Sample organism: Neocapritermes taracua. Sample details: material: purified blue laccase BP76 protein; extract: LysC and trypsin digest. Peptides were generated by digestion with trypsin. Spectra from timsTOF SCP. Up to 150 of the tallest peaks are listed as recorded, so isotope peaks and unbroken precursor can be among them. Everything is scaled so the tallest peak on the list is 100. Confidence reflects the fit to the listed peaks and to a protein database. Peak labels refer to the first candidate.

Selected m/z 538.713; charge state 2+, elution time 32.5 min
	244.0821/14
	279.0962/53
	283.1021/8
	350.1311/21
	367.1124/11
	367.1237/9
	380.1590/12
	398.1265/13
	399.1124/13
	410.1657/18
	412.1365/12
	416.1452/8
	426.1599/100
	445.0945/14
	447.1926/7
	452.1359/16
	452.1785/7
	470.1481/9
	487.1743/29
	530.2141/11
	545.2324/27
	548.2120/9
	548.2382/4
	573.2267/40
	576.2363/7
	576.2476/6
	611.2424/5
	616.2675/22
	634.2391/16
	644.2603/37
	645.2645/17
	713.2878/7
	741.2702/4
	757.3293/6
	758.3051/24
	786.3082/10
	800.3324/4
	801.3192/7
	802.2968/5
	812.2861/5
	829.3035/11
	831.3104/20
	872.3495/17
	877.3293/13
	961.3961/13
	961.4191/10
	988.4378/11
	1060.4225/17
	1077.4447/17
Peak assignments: 426.1599 is b3, 279.0962 is b2, 573.2267 is b4, 644.2603 is b5, 487.1743 is y5-NH3, 545.2324 is a4, 758.3051 is b6, 616.2675 is a5, 410.1657 is internal DFF, 872.3495 is b7, 645.2645 is b5 iso1, 634.2391 is y6-NH3, 447.1926 is internal FANN, 741.2702 is b6-NH3
Call: YDFFANNEG (95%)
PTMs: none
Cleavages seen: 6 of 8
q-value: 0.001
Protein: Laccase BP76 (A0A0S3AND7)
Protein positions: 169-177
Observed mass: 1075.411 Da
Termini: one end was not made by the enzyme
Order not fixed by the main ion series: Y1-D2, E8-G9